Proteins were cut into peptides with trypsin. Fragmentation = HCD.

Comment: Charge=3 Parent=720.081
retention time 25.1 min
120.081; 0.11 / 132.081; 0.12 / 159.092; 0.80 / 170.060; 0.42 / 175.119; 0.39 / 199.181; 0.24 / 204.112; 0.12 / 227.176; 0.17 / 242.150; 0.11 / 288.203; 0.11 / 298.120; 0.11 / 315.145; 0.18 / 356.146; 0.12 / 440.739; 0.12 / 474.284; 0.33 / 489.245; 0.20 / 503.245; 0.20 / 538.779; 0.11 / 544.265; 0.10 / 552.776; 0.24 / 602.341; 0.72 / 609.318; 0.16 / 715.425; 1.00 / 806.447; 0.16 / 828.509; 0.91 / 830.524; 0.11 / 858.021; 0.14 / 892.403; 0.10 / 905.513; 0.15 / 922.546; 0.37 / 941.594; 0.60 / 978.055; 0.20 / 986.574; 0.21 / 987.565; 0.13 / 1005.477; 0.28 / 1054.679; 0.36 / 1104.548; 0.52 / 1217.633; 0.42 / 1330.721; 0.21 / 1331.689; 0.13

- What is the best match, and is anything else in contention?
  WQEYRELVLLLLQWIR
Estimated confidence: almost certain
Other possibilities: none found

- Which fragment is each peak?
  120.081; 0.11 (?) / 132.081; 0.12 (?) / 159.092; 0.80 (imm(W)) / 170.060; 0.42 (?) / 175.119; 0.39 (y1) / 199.181; 0.24 (int(LL-CO)) / 204.112; 0.12 (?) / 227.176; 0.17 (int(LL)) / 242.150; 0.11 (int(LQ)) / 288.203; 0.11 (y2) / 298.120; 0.11 (b2-NH3) / 315.145; 0.18 (b2) / 356.146; 0.12 (?) / 440.739; 0.12 (?) / 474.284; 0.33 (y3) / 489.245; 0.20 (?) / 503.245; 0.20 (b7++) / 538.779; 0.11 (?) / 544.265; 0.10 (b8-NH3++) / 552.776; 0.24 (b8++) / 602.341; 0.72 (y4) / 609.318; 0.16 (b9++) / 715.425; 1.00 (y5) / 806.447; 0.16 (?) / 828.509; 0.91 (y6) / 830.524; 0.11 (?) / 858.021; 0.14 (y13++) / 892.403; 0.10 (b6) / 905.513; 0.15 (?) / 922.546; 0.37 (y14++) / 941.594; 0.60 (y7) / 978.055; 0.20 (y15-NH3++) / 986.574; 0.21 (y15++) / 987.565; 0.13 (?) / 1005.477; 0.28 (b7) / 1054.679; 0.36 (y8) / 1104.548; 0.52 (b8) / 1217.633; 0.42 (b9) / 1330.721; 0.21 (b10) / 1331.689; 0.13 (?)

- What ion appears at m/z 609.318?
  m/z 609.318 represents b9++, namely the first 9 residues (WQEYRELVL), charge 2+.